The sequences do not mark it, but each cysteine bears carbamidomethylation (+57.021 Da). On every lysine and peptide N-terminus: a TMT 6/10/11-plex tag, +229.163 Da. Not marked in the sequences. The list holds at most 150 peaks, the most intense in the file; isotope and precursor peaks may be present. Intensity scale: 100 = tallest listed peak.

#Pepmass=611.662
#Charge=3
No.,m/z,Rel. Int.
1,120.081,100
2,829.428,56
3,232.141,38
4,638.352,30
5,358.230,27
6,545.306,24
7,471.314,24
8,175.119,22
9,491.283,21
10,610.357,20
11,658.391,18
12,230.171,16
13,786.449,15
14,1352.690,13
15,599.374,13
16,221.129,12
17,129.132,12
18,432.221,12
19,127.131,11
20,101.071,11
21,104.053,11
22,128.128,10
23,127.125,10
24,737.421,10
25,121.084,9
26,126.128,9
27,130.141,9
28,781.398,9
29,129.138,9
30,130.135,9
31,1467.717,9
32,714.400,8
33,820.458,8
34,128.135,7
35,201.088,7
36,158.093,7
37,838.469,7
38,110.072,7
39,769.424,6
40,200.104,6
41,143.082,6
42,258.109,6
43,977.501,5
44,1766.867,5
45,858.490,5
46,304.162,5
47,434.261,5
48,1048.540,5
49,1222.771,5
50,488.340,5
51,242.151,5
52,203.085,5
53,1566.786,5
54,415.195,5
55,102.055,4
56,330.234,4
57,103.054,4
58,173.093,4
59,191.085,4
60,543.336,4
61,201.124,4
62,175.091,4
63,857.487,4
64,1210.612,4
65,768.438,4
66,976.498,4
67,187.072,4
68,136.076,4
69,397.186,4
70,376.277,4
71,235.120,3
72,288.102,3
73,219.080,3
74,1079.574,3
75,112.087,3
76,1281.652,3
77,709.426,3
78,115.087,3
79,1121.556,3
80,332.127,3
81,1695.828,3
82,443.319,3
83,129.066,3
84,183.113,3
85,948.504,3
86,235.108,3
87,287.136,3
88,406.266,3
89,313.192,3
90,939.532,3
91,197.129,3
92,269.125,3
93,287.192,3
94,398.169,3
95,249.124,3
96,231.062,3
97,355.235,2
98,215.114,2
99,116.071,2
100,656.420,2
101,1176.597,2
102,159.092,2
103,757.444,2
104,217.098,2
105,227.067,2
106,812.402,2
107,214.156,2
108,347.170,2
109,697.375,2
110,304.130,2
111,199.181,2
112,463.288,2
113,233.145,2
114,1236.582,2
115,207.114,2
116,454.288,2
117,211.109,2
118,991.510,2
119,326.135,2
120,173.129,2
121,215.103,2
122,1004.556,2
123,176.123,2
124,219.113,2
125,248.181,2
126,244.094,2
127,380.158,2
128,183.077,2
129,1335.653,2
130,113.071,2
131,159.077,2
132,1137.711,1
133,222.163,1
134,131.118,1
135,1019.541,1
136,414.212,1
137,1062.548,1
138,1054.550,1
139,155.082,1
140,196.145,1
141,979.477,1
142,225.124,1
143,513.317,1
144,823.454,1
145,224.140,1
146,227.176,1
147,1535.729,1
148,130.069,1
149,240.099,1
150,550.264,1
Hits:
1. QLQDDFAQLLQER (confidence 0.99)
Formula: C77[13C]4H130N21[15N]O26 | Calculated monoisotopic mass: 1831.9631 Da | Bond coverage: 12 of 12 | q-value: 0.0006 | Protein: Leucine zipper putative tumor suppressor 2 (LZTS2, Q9BRK4) | Taxon: Homo sapiens
Assigned peaks:
175.119  y1
304.162  y2
432.221  y3
545.306  y4
658.391  y5
786.449  y6
857.487  y7
1004.556  y8
358.230  b1
471.314  b2
599.374  b3
714.400  b4
829.428  b5
976.498  b6
158.093  y1-NH3
287.136  y2-NH3
414.212  y3-H2O
415.195  y3-NH3
768.438  y6-H2O
769.424  y6-NH3
454.288  b2-NH3
697.375  b4-NH3
812.402  b5-NH3
330.234  a1
443.319  a2
948.504  a6
199.181  internal-LL-CO
200.104  internal-AQ
214.156  internal-LQ-CO
219.113  internal-FA
227.176  internal-LL
231.062  internal-DD
240.099  internal-QE-H2O
242.151  internal-LQ
244.094  internal-QD
258.109  internal-QE
347.170  internal-FAQ
355.235  internal-QLL
101.071  imm Q
102.055  imm E
112.087  imm R-NH3
120.081  imm F
230.171  whole tag
126.128  tag reporter
127.125  tag reporter
127.131  tag reporter
128.128  tag reporter
128.135  tag reporter
129.132  tag reporter
129.138  tag reporter
130.135  tag reporter
130.141  tag reporter
121.084  imm F iso1
176.123  y1 iso1

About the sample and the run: Sampled organism(s): Homo sapiens. Recorded for this sample: strain: iPSC line with NKX2-1 GFP and SFTPC tdTomato reporters; material: iPSC-derived alveolar epithelial type 2 cells; genotype: doxycycline-inducible KRAS G12D in AAVS1; extract: whole proteome; tmt mix: doxycycline vs vehicle. Protein digestion was performed with trypsin. The mass spectrometer used for acquisition was Q Exactive HF-X. Multiply charged fragments may be listed at their singly charged m/z, since the data were charge-deconvoluted.